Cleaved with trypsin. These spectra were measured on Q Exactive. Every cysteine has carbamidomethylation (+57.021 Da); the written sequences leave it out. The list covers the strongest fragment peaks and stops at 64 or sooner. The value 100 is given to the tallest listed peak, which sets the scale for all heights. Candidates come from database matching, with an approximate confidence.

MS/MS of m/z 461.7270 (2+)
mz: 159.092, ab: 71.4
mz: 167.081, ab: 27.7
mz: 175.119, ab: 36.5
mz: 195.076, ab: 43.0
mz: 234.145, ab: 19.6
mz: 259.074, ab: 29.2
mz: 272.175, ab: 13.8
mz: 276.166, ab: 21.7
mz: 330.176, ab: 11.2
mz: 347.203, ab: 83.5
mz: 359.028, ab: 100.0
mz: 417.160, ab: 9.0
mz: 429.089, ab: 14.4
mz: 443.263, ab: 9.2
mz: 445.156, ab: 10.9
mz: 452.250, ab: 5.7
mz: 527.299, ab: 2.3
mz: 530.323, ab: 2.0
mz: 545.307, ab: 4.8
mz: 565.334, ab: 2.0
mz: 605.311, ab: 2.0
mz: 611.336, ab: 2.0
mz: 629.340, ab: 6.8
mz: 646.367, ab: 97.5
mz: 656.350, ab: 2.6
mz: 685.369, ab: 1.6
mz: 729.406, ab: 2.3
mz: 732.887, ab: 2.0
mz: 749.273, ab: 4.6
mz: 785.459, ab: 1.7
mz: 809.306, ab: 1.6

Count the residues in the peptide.
7 residues.

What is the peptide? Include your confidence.
EM(+15.99)WLATR
Posterior probability: 0.98

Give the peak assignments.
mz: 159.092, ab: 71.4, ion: W immonium
mz: 167.081, ab: 27.7, ion: unknown
mz: 175.119, ab: 36.5, ion: y1
mz: 195.076, ab: 43.0, ion: unknown
mz: 234.145, ab: 19.6, ion: unknown
mz: 259.074, ab: 29.2, ion: b2-18
mz: 272.175, ab: 13.8, ion: unknown
mz: 276.166, ab: 21.7, ion: y2
mz: 330.176, ab: 11.2, ion: y3-17
mz: 347.203, ab: 83.5, ion: y3
mz: 359.028, ab: 100.0, ion: unknown
mz: 417.160, ab: 9.0, ion: unknown
mz: 429.089, ab: 14.4, ion: unknown
mz: 443.263, ab: 9.2, ion: y4-17
mz: 445.156, ab: 10.9, ion: b3-18
mz: 452.250, ab: 5.7, ion: unknown
mz: 527.299, ab: 2.3, ion: unknown
mz: 530.323, ab: 2.0, ion: unknown
mz: 545.307, ab: 4.8, ion: unknown
mz: 565.334, ab: 2.0, ion: unknown
mz: 605.311, ab: 2.0, ion: unknown
mz: 611.336, ab: 2.0, ion: unknown
mz: 629.340, ab: 6.8, ion: y5-17
mz: 646.367, ab: 97.5, ion: y5
mz: 656.350, ab: 2.6, ion: unknown
mz: 685.369, ab: 1.6, ion: unknown
mz: 729.406, ab: 2.3, ion: y6-64
mz: 732.887, ab: 2.0, ion: unknown
mz: 749.273, ab: 4.6, ion: unknown
mz: 785.459, ab: 1.7, ion: unknown
mz: 809.306, ab: 1.6, ion: unknown

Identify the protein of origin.
Cystein proteinase inhibitor protein salarin (salarin, Q70SU8), residues 56 to 62.